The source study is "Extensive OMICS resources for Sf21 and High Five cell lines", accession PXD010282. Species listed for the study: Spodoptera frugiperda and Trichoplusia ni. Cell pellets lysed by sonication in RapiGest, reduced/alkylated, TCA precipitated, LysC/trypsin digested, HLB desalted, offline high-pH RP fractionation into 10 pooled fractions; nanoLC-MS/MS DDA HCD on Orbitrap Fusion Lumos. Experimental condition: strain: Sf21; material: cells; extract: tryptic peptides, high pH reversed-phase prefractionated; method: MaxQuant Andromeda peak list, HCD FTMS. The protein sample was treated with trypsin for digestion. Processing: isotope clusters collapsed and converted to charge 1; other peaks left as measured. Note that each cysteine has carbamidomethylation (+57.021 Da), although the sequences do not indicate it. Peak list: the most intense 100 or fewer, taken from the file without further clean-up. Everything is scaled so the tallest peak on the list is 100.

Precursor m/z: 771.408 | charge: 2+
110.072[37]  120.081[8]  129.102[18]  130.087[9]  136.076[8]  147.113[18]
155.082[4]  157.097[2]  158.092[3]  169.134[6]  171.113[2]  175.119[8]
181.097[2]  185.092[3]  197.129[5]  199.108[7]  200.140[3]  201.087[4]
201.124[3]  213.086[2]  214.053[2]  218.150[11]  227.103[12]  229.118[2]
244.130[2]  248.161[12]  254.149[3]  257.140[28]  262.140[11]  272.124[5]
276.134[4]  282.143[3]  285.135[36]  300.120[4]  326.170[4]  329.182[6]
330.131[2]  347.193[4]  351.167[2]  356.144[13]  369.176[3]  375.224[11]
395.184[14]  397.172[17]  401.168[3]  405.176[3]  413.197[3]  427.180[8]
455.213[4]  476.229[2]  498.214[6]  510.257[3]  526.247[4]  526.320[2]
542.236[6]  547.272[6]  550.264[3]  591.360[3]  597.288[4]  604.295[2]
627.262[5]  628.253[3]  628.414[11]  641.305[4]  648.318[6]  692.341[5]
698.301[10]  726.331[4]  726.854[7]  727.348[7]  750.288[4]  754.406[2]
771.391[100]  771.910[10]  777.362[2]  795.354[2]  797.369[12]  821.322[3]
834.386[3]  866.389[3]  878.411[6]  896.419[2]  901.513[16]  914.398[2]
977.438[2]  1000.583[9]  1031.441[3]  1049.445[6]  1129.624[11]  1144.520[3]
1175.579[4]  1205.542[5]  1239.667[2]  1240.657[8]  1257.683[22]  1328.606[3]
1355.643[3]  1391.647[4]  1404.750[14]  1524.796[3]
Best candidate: HFQEVGTDLQVLR, 99%
Modified residues: none
Formula: C68H108N20O21
Calculated mass: 1540.7998 Da
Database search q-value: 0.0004
Neutral mass: 1540.801 Da
Explained peaks: 110.07 -> imm. H; 285.14 -> b2; 257.14 -> a2; 1257.68 -> y11; 901.51 -> y8; 1404.75 -> y12; 395.18 -> b3-H2O; 1129.62 -> y10; 628.41 -> y5; 1000.58 -> y9; 175.12 -> y1; 120.08 -> imm. F; 1240.66 -> y11-NH3; 542.24 -> b4; 641.31 -> b5; 413.20 -> b3; 158.09 -> y1-NH3; 405.18 -> internal FQE; 914.40 -> b8; 1239.67 -> y11-H2O